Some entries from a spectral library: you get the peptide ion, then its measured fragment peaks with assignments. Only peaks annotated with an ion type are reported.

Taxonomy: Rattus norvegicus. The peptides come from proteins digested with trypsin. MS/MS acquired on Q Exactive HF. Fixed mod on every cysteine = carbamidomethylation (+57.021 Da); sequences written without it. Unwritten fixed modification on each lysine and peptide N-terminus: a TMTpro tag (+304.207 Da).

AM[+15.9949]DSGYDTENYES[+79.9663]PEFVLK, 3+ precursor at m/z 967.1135
mz=120.081 int=22 Imm-F
mz=136.076 int=41 Imm-Y
mz=199.107 int=10 PE-CO internal
mz=227.102 int=19 PE internal
mz=305.214 int=22 whole tag
mz=348.257 int=9 a1+
mz=374.171 int=9 PEF internal
mz=376.251 int=9 b1+
mz=451.319 int=100 y1+
mz=564.403 int=89 y2+
mz=638.314 int=10 b3+
mz=663.472 int=41 y3+
mz=810.539 int=25 y4+
mz=945.429 int=16 b6+
mz=996.460 int=9 b7-CH4SO+
mz=1036.635 int=19 y6+
mz=1060.454 int=18 b7+
mz=1161.505 int=8 b8+
mz=1290.541 int=11 b9+
mz=1404.588 int=13 b10+
mz=1567.653 int=14 b11+
Assignment confidence: 0.98

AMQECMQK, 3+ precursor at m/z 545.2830
mz=305.215 int=30 whole tag
mz=376.252 int=64 b1+
mz=451.320 int=100 y1+
mz=507.292 int=95 b2+
mz=561.369 int=14 y2-H2O+
mz=562.352 int=47 y2-NH3+
mz=579.379 int=51 y2+
mz=607.356 int=9 a3+
mz=635.350 int=78 b3+
mz=710.419 int=31 y3+
mz=764.393 int=74 b4+
Assignment confidence: 0.99